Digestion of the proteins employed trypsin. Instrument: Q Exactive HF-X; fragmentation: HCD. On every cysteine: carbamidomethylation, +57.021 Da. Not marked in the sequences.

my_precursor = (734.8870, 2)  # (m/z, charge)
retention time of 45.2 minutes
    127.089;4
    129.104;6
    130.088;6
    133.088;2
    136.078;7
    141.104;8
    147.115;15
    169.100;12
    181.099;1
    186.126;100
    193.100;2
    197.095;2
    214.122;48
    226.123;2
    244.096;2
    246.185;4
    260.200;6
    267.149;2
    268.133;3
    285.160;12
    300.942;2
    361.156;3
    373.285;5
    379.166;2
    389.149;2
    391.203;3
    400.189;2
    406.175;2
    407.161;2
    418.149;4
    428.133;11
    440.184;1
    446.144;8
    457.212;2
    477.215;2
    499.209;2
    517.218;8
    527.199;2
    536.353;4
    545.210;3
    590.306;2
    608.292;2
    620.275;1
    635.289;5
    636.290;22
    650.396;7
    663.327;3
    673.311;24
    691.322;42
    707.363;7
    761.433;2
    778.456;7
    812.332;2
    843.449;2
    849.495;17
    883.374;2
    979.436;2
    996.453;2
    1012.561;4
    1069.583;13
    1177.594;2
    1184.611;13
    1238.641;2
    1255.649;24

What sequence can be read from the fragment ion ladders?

The precursor is at m/z 734.8870, its charge is 2+, and its neutral mass is 1467.759 Da.

From the C-terminus, the y series, with water plus one proton (19.018) as its origin:
y1 147.115: +128.097 = K
y2 260.200: +113.085 = L/I
y3 373.285: +113.085 = L/I
y4 536.353: +163.068 = Y
y5 650.396: +114.043 = N
y6 778.456: +128.060 = Q
y7 849.495: +71.039 = A
y8 1012.561: +163.066 = Y
y9 1069.583: +57.022 = G
y10 1184.611: +115.028 = D
y11 1255.649: +71.038 = A
Whole peptide (MH+) minus the last y ion: 213.12 = a gap (could be G + R, or N + V, in either order)

b ladder, read from the N-terminal end, beginning with a proton (1.007):
b2 214.122: +213.115 = a gap (could be G + R, or N + V, in either order)
b3 285.160: +71.038 = A
b4 400.189: +115.029 = D
b5 457.212: +57.023 = G
b6 620.275: +163.063 = Y

Result: [213.115 Da]ADGYAQNYLLK, incomplete where a mass is shown. Each L may be isoleucine.

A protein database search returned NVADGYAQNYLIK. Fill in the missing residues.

NV accounts for the 213.115 gap (calc. 213.111).
Total: 1467.736 Da calculated, 1467.759 Da from the precursor.

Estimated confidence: 99%
Fragment matches: y1 = 147.115 | y2 = 260.200 | y3 = 373.285 | y4 = 536.353 | y5 = 650.396 | y6 = 778.456 | y7 = 849.495 | y8 = 1012.561 | y9 = 1069.583 | y10 = 1184.611 | y11 = 1255.649 | b2 = 214.122 | b3 = 285.160 | b4 = 400.189 | b5 = 457.212 | b6 = 620.275 | y1-H2O = 129.104 | y1-NH3 = 130.088 | y6-NH3 = 761.433 | b2-NH3 = 197.095 | b3-H2O = 267.149 | b3-NH3 = 268.133 | b5-NH3 = 440.184 | a2 = 186.126 | ADG internal = 244.096 | NYL internal = 391.203 | QNY internal = 406.175 | ADGY internal = 407.161 | YAQN internal = 477.215 | imm. Y = 136.078